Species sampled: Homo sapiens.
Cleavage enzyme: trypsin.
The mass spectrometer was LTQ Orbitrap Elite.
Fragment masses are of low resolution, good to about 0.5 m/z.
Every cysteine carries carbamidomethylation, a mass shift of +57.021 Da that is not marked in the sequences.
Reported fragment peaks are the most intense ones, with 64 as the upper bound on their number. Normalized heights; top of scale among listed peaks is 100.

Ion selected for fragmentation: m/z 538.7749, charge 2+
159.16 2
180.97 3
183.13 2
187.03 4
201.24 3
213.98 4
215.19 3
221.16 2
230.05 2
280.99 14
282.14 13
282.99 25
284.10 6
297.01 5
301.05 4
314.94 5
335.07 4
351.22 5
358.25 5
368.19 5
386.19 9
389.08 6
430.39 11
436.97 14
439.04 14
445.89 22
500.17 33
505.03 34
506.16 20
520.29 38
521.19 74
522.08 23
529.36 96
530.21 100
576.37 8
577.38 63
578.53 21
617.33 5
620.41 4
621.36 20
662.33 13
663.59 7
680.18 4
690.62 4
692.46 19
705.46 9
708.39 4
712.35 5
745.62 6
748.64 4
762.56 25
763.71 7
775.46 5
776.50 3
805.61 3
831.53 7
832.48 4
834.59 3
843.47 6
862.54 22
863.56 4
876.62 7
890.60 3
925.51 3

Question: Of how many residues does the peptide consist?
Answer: 10 residues.

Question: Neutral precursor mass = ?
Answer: 1075.535 Da, which is the difference m/z − 1.00728 multiplied by 2.

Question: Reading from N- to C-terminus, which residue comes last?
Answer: Arginine (R).

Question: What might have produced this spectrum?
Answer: DAQGQPGLER[+6.0201]
Reliability: very likely

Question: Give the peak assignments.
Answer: a2 (159.16) | b2 (187.03) | y8-H2O²⁺ (436.97) | y8²⁺ (445.89) | b5 (500.17) | parent-H2O²⁺ (530.21) | y5 (577.38) | y5 isotope (578.53) | y6 (705.46) | y7 (762.56) | y7 isotope (763.71) | y8 (890.60)